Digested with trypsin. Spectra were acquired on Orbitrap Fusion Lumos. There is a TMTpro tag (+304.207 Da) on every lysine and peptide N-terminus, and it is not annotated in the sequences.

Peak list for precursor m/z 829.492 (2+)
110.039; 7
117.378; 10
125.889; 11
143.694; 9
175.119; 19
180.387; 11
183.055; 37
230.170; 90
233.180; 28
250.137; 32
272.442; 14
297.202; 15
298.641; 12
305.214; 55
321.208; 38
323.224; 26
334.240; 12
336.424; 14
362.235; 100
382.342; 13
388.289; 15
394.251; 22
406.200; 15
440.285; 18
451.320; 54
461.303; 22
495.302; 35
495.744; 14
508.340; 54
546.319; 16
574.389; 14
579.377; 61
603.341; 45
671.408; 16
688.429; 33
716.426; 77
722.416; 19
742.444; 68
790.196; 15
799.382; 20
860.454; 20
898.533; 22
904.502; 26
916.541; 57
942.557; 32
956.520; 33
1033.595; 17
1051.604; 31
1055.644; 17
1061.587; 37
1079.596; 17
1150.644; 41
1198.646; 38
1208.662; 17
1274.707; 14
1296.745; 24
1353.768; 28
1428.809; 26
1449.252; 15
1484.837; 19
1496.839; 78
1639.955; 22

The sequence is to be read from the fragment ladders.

Precursor record: m/z 829.492 | charge 2+ | neutral mass 1656.969 Da.

Here is the y series, read from the C-terminus and starting from water plus a proton (19.018):
y1 451.320: +432.302 = K(+304.21)
y2 508.340: +57.020 = G
y3 579.377: +71.037 = A
y4 742.444: +163.067 = Y
y6 942.557: +200.113 = a gap that could be L/I + S, or T + V
y7 1055.644: +113.087 = L/I
y ion 1296.745: +241.101 = a gap that this step does not resolve
Between the last y ion and the whole peptide (MH+): 361.23 = G with the terminal +304.21

b series (read from the N-terminus; start 1.007, a proton):
b1 362.235: +361.228 = G with the terminal +304.21
b3 546.319: +184.084 = a gap that could be P + S
b4 603.341: +57.022 = G
b5 716.426: +113.085 = L/I
b7 916.541: +200.115 = a gap that could be L/I + S, or T + V
b8 1079.596: +163.055 = Y
b9 1150.644: +71.048 = A
Step from the final b ion to the whole peptide (MH+ - H2O): 489.32 = a gap that could be G + K(+304.21)

These singly charged ions give only part of the sequence: G[184.084]GL[200.115]YAGK. L stands for leucine or isoleucine, which have the same mass.

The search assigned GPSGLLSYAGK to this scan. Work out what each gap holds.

- PS: calculated 184.085, observed 184.084
- LS: calculated 200.116, observed 200.115
The peptide's calculated mass is 1656.970 Da.

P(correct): 99%
Peak identities:
mz,ion
305.21,whole tag
334.24,a1
362.24,b1
451.32,y1
508.34,y2
546.32,b3
579.38,y3
603.34,b4
688.43,a5
716.43,b5
742.44,y4
898.53,b7-H2O
916.54,b7
942.56,y6
1051.60,a8
1055.64,y7
1061.59,b8-H2O
1079.60,b8
1150.64,b9
1296.75,y10